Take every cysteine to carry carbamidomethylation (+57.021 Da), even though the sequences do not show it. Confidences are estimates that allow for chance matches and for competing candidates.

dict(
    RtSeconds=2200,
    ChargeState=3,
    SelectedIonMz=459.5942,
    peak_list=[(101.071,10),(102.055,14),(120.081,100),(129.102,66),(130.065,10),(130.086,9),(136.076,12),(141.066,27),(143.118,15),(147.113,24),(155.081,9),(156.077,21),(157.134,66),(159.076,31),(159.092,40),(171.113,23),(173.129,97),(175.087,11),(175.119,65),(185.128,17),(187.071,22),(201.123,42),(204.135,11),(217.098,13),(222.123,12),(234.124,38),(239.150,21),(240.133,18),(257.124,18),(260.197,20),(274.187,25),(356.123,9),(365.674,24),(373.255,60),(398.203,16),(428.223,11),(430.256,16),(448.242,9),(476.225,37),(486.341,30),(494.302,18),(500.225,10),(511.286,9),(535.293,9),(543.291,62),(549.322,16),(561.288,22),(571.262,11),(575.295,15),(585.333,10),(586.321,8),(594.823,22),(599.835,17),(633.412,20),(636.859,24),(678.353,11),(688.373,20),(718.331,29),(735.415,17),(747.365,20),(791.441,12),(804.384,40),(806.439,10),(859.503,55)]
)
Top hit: NFQKPEFLVVR
Probability correct: 99%
PTMs: none | Chemical formula: C65H101N17O16 | Monoisotopic mass: 1375.7612 Da | Share of listed intensity explained: 34% | Bond coverage: 7 of 10 | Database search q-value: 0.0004 | Measured neutral mass: 1375.761 Da
Annotated peaks:
101.071: immonium Q
102.055: immonium E
120.081: immonium F
175.119: y1
234.124: a2
274.187: y2
373.255: y3
430.256: y7^2
486.341: y4
494.302: y8^2
543.291: b9-H2O^2
549.322: y9-H2O^2
586.321: internal PEFLV
633.412: y5
859.503: y7

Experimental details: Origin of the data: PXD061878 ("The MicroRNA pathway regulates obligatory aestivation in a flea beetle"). The sample is from Psylliodes chrysocephalus. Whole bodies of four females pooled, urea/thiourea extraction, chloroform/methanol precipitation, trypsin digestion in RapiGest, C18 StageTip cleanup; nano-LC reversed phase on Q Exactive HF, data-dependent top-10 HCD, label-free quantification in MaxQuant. The sample: material: whole body, adult females (pool of 4). Proteins were proteolysed with trypsin. Fragmentation | HCD.